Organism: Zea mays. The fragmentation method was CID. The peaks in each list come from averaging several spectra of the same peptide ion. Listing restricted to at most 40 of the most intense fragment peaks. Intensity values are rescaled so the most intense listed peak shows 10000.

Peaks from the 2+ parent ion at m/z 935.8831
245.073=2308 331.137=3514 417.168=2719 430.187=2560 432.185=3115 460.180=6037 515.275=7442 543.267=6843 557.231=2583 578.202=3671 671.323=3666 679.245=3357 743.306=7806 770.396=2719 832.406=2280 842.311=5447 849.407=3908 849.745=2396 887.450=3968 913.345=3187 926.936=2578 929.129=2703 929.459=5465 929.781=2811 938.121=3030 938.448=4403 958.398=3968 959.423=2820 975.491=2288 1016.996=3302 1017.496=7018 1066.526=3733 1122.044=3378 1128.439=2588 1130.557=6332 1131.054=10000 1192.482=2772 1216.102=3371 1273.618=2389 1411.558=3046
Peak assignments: 578.202 -> y4; 679.245 -> y5 +T; 842.311 -> y6 +Y; 913.345 -> y7 +A; 1128.439 -> y9 +SQ; 1411.558 -> y11 +PW; 331.137 -> b3 +GC(+57.02)L; 460.180 -> b4 +E; 557.231 -> b5 +P; 743.306 -> b6 +W; 958.398 -> b8 +SQ; 1192.482 -> b10 +AY; 245.073 -> y2-H2O; 432.185 -> a4; 417.168 -> internal-TWE
Possible peptides:
1. GC(+57.02)LEPWSQAYTWEED (0.99)
Mods: carbamidomethylation on C2 | Monoisotopic mass: 1869.7516 Da | Share of listed intensity explained: 36% | Order not fixed by the main ion series: G1-L3, S7-Q8, W12-D15